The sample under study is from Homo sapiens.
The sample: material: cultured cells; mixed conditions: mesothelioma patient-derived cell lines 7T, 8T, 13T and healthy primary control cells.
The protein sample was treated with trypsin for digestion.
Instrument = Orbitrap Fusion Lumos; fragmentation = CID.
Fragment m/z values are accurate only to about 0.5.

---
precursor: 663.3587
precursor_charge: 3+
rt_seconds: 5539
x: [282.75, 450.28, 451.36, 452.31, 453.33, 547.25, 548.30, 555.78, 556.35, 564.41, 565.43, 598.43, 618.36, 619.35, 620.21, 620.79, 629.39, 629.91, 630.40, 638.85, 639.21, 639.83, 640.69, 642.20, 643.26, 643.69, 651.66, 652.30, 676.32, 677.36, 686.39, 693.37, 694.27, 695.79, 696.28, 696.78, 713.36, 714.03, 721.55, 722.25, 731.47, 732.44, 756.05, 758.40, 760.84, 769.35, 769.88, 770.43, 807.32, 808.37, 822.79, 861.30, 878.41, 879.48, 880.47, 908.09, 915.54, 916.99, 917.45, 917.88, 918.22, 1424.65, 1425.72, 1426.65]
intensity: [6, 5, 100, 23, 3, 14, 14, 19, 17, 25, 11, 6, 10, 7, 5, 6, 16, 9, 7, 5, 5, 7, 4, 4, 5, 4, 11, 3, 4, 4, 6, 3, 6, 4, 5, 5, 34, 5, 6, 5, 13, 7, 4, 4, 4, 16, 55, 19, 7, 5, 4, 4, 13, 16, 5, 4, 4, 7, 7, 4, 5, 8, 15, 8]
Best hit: TQGFLALFSGDTGEIK(tmtpro)
Conf.: high
Formula: C84[13C]7H143N19[15N]2O28
Precursor mass error: -2.2 ppm
Share of listed intensity explained: 42%
Backbone bonds with an ion: 7 of 15
Protein: RuvB-like 2 (RUVBL2, Q9Y230)
Organism: Homo sapiens
Neutral mass: 1987.054 Da
Order not shown by the fragments: T1-L5, S9-G13
Ion assignments:
451.36,y1 +K(tmtpro)
564.41,y2 +I
282.75,y2++
693.37,y3 +E
555.78,y8++
629.39,y9++ +F
721.55,y11++ +AL
547.25,b5
618.36,b6 +A
731.47,b7 +L
878.41,b8 +F
1424.65,b14
769.35,b15++ +I
452.31,y1 M+1
565.43,y2 M+1